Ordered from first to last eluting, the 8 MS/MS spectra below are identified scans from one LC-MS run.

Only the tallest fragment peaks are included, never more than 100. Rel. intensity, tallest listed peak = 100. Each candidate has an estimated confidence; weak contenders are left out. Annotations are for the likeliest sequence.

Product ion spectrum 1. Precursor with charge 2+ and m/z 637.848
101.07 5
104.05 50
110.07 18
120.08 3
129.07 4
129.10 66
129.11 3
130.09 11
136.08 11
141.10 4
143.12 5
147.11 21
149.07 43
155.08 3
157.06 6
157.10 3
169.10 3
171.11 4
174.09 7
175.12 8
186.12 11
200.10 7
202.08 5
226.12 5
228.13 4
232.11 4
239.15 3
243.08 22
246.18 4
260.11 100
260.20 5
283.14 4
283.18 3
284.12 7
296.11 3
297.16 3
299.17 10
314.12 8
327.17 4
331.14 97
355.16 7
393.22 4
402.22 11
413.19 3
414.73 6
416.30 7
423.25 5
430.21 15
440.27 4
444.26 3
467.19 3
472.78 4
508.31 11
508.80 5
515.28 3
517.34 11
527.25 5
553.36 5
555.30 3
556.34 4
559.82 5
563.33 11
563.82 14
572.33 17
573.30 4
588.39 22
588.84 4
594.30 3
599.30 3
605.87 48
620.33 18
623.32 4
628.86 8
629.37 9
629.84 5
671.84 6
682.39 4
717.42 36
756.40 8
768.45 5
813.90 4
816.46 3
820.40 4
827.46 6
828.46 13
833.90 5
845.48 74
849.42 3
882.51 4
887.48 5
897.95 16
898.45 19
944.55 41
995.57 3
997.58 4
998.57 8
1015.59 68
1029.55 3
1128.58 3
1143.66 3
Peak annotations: y1+ at 147.11 | y2+ at 260.20 | y3+ at 416.30 | y4+ at 517.34 | y6+ at 717.42 | y7+ at 845.48 | y7++ at 423.25 | y8+ at 944.55 | y8++ at 472.78 | y9+ at 1015.59 | y10+ at 1143.66 | y10++ at 572.33 | b2+ at 260.11 | b3+ at 331.14 | b4+ at 430.21 | b10+ at 1128.58 | y1-H2O+ at 129.10 | y1-NH3+ at 130.09 | y7-NH3+ at 828.46 | y7-NH3++ at 414.73 | y9-H2O+ at 997.58 | y9-NH3+ at 998.57 | y10-H2O++ at 563.33 | y10-NH3++ at 563.82 | b2-NH3+ at 243.08 | b3-NH3+ at 314.12 | b4-NH3+ at 413.19 | a2+ at 232.11 | a4+ at 402.22 | internal AV-CO at 143.12 | internal AV at 171.11 | internal QA at 200.10 | internal VQ at 228.13 | internal QAV at 299.17 | Imm-Q at 101.07 | Imm-M at 104.05 | Imm-R at 129.11
Peptide call: MQAVQEATRLK
Estimated confidence: 99%
Theoretical neutral mass: 1273.6813 Da

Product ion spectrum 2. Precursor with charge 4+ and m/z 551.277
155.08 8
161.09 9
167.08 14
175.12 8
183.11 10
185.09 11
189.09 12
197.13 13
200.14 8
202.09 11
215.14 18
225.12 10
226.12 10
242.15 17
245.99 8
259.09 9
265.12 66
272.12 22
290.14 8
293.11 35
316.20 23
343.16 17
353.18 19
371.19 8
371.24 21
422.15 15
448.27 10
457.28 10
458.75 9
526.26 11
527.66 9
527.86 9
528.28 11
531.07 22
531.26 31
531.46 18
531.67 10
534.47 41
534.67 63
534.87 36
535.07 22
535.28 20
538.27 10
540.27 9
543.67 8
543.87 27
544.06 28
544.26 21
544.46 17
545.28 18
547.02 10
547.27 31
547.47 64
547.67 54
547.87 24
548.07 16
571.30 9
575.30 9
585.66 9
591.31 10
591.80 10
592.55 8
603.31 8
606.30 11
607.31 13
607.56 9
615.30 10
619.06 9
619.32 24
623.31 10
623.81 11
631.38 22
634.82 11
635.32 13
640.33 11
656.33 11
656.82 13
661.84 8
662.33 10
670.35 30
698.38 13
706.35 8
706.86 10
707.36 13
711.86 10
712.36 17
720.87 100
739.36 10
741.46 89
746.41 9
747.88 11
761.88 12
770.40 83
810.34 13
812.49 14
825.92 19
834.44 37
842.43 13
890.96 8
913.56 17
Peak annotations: y5+ at 631.38 | y5++ at 316.20 | y6+ at 746.41 | y11++ at 634.82 | y12++ at 670.35 | y13++ at 720.87 | y14++ at 770.40 | y15++ at 834.44 | y16++ at 890.96 | b2+ at 293.11 | b3+ at 422.15 | y12-NH3++ at 661.84 | y13-H2O++ at 711.86 | y13-NH3++ at 712.36 | y14-NH3++ at 761.88 | y15-NH3++ at 825.92 | b12-H2O++ at 662.33 | a2+ at 265.12 | parent-NH3++++ at 547.02 | internal ELQ-H2O at 353.18 | internal ELQ at 371.19 | y11++ 13C at 635.32
Peptide call: YEELQVTAGRHGDDLRNTK
Estimated confidence: 99%
Theoretical neutral mass: 2201.0825 Da

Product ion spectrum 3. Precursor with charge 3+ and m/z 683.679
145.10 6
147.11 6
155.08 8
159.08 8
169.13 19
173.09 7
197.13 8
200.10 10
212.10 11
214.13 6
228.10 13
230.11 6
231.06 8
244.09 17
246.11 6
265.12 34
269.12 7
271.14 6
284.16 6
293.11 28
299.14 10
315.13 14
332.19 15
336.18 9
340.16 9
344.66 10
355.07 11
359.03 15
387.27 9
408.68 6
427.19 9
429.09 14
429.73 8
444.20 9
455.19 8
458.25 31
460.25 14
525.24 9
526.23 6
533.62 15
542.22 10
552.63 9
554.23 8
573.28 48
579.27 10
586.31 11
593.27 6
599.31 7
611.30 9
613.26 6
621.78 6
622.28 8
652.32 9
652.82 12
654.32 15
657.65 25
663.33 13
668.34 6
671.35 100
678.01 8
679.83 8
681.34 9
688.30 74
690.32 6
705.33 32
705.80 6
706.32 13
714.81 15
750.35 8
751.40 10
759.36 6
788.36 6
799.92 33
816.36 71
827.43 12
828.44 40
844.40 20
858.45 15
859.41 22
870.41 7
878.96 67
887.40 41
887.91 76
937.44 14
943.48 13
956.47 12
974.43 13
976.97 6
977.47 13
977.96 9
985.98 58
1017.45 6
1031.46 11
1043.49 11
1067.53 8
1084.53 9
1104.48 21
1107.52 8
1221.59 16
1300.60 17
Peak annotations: y3+ at 387.27 | y8+ at 858.45 | y8++ at 429.73 | y15++ at 751.40 | y16++ at 799.92 | y17++ at 828.44 | y17+++ at 552.63 | y18++ at 878.96 | y18+++ at 586.31 | y19++ at 943.48 | b2+ at 293.11 | a2+ at 265.12
Peptide call: YETGPGGTSRGKPAMGDVLR
Estimated confidence: 90%
Theoretical neutral mass: 2048.0109 Da

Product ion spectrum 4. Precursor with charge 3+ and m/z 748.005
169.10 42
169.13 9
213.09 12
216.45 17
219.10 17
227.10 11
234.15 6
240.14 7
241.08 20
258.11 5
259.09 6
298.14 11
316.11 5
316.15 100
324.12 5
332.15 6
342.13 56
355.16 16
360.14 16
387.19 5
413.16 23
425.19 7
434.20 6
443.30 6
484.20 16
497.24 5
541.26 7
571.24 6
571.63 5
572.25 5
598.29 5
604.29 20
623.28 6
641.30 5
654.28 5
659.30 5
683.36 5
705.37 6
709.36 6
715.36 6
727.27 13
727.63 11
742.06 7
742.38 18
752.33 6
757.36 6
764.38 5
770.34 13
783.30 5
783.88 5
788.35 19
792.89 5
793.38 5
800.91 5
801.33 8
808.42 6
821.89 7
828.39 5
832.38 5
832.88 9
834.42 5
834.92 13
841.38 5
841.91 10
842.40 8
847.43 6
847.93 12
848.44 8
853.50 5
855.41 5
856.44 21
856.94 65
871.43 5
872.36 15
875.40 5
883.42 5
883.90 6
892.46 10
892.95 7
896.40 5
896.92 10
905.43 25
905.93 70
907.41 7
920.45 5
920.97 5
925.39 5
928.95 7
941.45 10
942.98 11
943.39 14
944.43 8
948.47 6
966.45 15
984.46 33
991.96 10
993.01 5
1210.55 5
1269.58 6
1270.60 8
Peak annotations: y2+ at 219.10 | y3+ at 316.15 | y4+ at 387.19 | b7+ at 659.30 | b8+ at 788.35 | b10+ at 984.46 | b11++ at 541.26 | b12+ at 1210.55 | b16++ at 828.39 | b3-NH3+ at 298.14 | b5-H2O+ at 497.24 | b7-H2O+ at 641.30 | b8-H2O+ at 770.34 | b9-H2O++ at 434.20 | b10-H2O+ at 966.45 | b17-H2O++ at 883.90 | internal AAP at 240.14 | internal EAG at 258.11 | internal PEQ at 355.16 | internal PEQE at 484.20 | internal PEQES at 571.24
Peptide call: EGKEAGSEPVPEQESTEAAPAE
Estimated confidence: 90%
Theoretical neutral mass: 2240.9921 Da

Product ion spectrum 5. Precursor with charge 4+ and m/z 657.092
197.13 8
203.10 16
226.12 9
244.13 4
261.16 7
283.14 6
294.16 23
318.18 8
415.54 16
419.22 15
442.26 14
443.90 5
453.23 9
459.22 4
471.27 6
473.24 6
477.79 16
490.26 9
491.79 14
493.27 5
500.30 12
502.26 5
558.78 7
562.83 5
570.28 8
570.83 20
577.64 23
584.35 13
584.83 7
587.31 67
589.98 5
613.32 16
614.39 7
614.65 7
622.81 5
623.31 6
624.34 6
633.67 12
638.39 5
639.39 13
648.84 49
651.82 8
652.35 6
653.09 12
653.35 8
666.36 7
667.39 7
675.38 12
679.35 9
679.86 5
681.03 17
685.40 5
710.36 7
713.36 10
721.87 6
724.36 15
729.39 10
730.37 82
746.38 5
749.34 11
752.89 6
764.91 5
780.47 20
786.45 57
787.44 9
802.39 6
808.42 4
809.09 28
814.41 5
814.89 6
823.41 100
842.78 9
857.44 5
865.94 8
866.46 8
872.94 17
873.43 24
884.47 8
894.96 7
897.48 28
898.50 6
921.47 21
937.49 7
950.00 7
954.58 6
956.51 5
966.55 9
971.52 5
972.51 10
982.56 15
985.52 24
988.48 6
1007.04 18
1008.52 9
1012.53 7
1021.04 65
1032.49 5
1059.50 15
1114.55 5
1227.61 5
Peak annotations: y4+ at 490.26 | y6+ at 724.36 | y7++ at 419.22 | y9+ at 1008.52 | b9++ at 558.78 | b10++ at 622.81 | b10+++ at 415.54 | b11++ at 679.35 | b11+++ at 453.23 | b12++ at 752.89 | b12+++ at 502.26 | b15++ at 894.96 | y2-H2O+ at 244.13 | b10++ 13C at 623.31
Peptide call: RMVRHPDSHQLFIGNLPHEVDK
Estimated confidence: 90%
Theoretical neutral mass: 2624.3394 Da
Apparently also in the isolation window: TTIDRAKPVWYAGRDPAAAPATGNK/4 at m/z 657.60, with b2+ at 203.10 | y2+ at 261.16 | y3+ at 318.18 | b5+ at 587.31 | b7+ at 786.45 | y10+ at 897.48

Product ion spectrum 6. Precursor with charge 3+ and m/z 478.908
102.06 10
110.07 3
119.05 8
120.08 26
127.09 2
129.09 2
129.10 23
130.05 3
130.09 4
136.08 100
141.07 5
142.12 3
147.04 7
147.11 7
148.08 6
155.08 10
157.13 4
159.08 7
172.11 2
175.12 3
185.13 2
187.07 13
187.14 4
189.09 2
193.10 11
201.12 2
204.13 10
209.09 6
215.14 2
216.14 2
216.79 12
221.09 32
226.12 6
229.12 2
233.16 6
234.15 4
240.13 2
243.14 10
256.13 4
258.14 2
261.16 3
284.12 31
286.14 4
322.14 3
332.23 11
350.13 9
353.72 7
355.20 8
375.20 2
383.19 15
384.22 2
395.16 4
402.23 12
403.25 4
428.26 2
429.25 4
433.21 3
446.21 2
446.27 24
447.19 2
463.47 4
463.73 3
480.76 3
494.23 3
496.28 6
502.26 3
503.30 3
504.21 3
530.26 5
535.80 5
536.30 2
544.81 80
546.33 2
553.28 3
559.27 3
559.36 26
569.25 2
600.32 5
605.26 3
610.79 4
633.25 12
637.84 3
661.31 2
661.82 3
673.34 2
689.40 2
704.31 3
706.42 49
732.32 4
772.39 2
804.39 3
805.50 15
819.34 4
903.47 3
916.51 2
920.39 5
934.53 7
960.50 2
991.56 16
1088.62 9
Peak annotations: y1+ at 147.11 | y2+ at 234.15 | y4+ at 402.23 | y7+ at 804.39 | y8+ at 903.47 | y10++ at 553.28 | y11++ at 610.79 | y12++ at 661.31 | b2+ at 215.14 | y1-H2O+ at 129.10 | y1-NH3+ at 130.09 | y2-H2O+ at 216.14 | y4-H2O+ at 384.22 | a2+ at 187.14 | y12++ 13C at 661.82
Peptide call: LTDCVVMRDPASK
Estimated confidence: 90%
Theoretical neutral mass: 1433.7007 Da

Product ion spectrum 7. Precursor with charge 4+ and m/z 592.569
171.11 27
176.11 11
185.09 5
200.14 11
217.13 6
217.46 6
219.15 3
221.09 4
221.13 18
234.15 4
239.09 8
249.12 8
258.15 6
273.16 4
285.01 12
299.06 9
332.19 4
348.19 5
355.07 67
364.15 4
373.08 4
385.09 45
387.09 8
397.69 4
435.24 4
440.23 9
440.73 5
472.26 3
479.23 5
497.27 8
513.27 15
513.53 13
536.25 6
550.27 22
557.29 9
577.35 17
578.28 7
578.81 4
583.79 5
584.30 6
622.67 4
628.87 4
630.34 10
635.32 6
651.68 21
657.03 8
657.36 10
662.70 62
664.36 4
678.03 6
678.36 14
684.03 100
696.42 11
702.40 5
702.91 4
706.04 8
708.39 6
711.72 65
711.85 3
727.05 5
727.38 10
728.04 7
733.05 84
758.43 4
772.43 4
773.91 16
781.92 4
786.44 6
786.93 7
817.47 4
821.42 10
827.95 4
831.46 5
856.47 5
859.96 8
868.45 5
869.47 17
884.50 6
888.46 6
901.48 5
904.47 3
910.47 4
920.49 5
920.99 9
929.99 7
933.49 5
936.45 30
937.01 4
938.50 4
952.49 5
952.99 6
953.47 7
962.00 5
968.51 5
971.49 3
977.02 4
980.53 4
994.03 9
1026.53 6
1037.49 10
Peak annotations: y3+ at 332.19 | y4+ at 479.23 | y5+ at 536.25 | y6+ at 635.32 | y17++ at 933.49 | y17+++ at 622.67 | y18++ at 977.02 | y18+++ at 651.68 | y19+++ at 684.03 | y19++++ at 513.27 | y20+++ at 733.05 | b2+ at 171.11 | b18+++ at 630.34 | y2-NH3+ at 258.15 | y5-CH4SO+ at 472.26 | y16-NH3++ at 868.45 | y18-NH3++ at 968.51 | b7-H2O+ at 696.42 | y19++++ 13C at 513.53
Peptide call: AVFPSIVGRPRHQGVMVGM[Oxidation]GQK
Estimated confidence: 90%
Theoretical neutral mass: 2366.2464 Da
Apparently also in the isolation window: FTDSAIAMNSK/2 at m/z 592.79, with y2+ at 234.15 | b2+ at 249.12 | y3+ at 348.19 | b3+ at 364.15 | y5+ at 550.27 | y8+ at 821.42 | y9+ at 936.45 | y10+ at 1037.49

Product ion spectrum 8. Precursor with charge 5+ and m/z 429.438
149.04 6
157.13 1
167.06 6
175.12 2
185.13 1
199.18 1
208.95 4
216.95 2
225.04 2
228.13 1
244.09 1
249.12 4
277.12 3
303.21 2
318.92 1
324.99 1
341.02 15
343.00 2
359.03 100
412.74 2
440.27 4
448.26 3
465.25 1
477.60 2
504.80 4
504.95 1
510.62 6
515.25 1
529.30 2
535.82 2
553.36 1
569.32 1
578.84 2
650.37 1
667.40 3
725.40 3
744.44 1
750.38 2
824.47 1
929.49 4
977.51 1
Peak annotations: y1+ at 175.12 | y2+ at 303.21 | y3+ at 440.27 | y4+ at 553.36 | y5+ at 667.40 | y11+++ at 477.60 | y12+++ at 510.62 | b5+ at 515.25 | y5-NH3+ at 650.37
Peptide call: SAINEVVTREYTINIHKR
Estimated confidence: 90%
Theoretical neutral mass: 2142.1546 Da

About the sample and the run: Species sampled: Mus musculus. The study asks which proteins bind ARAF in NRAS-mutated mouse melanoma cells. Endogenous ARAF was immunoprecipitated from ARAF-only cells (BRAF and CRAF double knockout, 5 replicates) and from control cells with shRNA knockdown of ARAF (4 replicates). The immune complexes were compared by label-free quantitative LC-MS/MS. Recorded for this sample: strain: NRAS-mutated mouse melanoma cells; material: cultured melanoma cells; medium: HAM F-12 with 10% fetal bovine serum; extract: anti-ARAF immunoprecipitation, on-bead tryptic digest. The protease used was trypsin. Recorded with HCD fragmentation (instrument: Q Exactive HF-X).